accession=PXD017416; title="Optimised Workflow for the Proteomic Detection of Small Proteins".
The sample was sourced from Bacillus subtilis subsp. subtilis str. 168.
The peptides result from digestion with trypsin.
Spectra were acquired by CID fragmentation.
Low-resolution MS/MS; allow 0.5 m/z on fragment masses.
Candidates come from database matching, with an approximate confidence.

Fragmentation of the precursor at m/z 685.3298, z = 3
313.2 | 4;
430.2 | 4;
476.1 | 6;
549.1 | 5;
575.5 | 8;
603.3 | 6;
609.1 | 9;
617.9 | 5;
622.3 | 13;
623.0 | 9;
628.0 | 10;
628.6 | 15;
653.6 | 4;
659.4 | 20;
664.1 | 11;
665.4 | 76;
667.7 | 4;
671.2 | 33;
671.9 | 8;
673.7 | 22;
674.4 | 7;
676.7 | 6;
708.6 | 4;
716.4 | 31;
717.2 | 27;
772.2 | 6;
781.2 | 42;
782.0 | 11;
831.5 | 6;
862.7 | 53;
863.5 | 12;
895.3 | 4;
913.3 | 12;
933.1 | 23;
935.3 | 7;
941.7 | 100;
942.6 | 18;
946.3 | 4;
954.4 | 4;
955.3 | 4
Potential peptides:
- [+43.0058]-EGTYEGMFRHNINTITK	0.85
Modified residues: carbamylation on the N-terminus
Molecular formula: C88H136N26O29S
Monoisotopic mass: 2052.9687 Da
Mass error: -0.6 ppm
Share of listed intensity explained: 45%
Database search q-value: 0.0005
Species: Bacillus subtilis
Residues whose order the peaks leave open: G6-T16
Peaks accounted for: y(12)++ (716.4); y(13)++ (781.2); y(14)++ (862.7); y(15)++ (913.3); y(15)+++ (609.1); y(16)++ (941.7); y(16)+++ (628.0); b(16)++ (954.4); b(3)-H2O+ (313.2); b(4)-H2O+ (476.1); b(11)-H2O++ (674.4); y(10)++ or y(16)-H2O+++ (622.3)